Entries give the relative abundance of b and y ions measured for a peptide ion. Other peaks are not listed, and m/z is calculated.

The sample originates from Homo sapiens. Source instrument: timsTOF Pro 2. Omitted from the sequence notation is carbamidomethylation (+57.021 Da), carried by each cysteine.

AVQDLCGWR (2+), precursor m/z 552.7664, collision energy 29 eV
361.20	100	y2
414.20	93	b4
418.22	78	y3
578.25	72	y4
691.33	72	y5
806.36	52	y6
934.42	86	y7

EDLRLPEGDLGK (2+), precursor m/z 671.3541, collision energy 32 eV
317.22	43	y3
489.27	48	y5
514.26	75	b4
618.31	43	y6
627.35	81	b5
715.36	57	y7
724.40	40	b6
828.45	99	y8
853.44	39	b7
910.46	65	b8
984.55	8	y9
1025.49	52	b9
1097.63	39	y10
1138.57	100	b10
1195.60	21	b11

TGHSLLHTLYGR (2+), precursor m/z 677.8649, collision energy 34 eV
296.14	64	b3
383.17	61	b4
395.20	42	y3
496.25	54	b5
508.29	19	y4
609.34	67	y5
746.39	100	y6
847.44	53	b8
859.48	73	y7
960.53	43	b9
972.56	20	y8
1059.59	50	y9
1196.65	53	y10

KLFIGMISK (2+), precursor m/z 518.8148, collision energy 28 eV
234.14	62	y2
242.19	23	b2
347.23	53	y3
389.25	42	b3
478.27	58	y4
502.34	58	b4
535.29	48	y5
559.36	22	b5
648.37	40	y6
690.40	46	b6
795.44	100	y7
803.48	49	b7
908.53	67	y8

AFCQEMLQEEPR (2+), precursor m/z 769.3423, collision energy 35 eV
379.14	61	b3
401.21	69	y3
507.20	100	b4
530.26	59	y4
636.24	62	b5
658.32	45	y5
767.29	64	b6
771.40	63	y6
880.37	76	b7
902.44	48	y7
1008.43	56	b8
1031.48	23	y8
1319.57	15	y10

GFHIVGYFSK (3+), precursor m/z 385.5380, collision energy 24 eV
342.16	100	b3
381.21	80	y3
601.30	79	y5
611.33	57	b6
700.37	63	y6

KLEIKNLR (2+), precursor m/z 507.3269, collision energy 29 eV
288.20	41	y2
371.23	8	b3
530.34	32	y4
643.42	48	y5
772.47	100	y6
839.53	23	b7
885.55	81	y7

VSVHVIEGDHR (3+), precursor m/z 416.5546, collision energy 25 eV
307.14	78	y5++
312.18	51	y2
411.23	45	b8++
423.24	42	b4
481.74	75	y8++
484.23	76	y4
531.28	54	y9++
574.79	100	y10++
613.27	35	y5
726.35	82	y6
825.42	51	y7
962.48	68	y8

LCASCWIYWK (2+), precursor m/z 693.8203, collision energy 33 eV
345.16	100	b3
496.26	51	y3
955.45	59	y6
1042.48	66	y7
1113.52	58	y8
1273.55	51	y9

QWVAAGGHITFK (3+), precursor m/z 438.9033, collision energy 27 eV
294.18	25	y2
351.70	100	y6++
380.21	41	y7++
395.23	56	y3
415.73	85	y8++
508.31	12	y4
556.29	42	b5
613.31	81	b6
702.39	75	y6
759.41	26	y7
830.45	51	y8
901.49	49	y9

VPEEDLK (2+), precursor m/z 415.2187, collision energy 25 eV
455.21	95	b4
504.27	72	y4
570.24	60	b5
633.31	100	y5
730.36	71	y6

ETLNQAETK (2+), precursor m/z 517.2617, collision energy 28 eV
248.16	31	y2
377.20	52	y3
448.24	62	y4
576.30	45	y5
657.32	65	b6
690.34	100	y6
803.43	56	y7
904.47	48	y8

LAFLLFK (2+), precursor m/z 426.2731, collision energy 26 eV
294.18	93	y2
332.20	100	b3
407.27	100	y3
445.28	42	b4
520.35	67	y4
667.42	80	y5
738.45	44	y6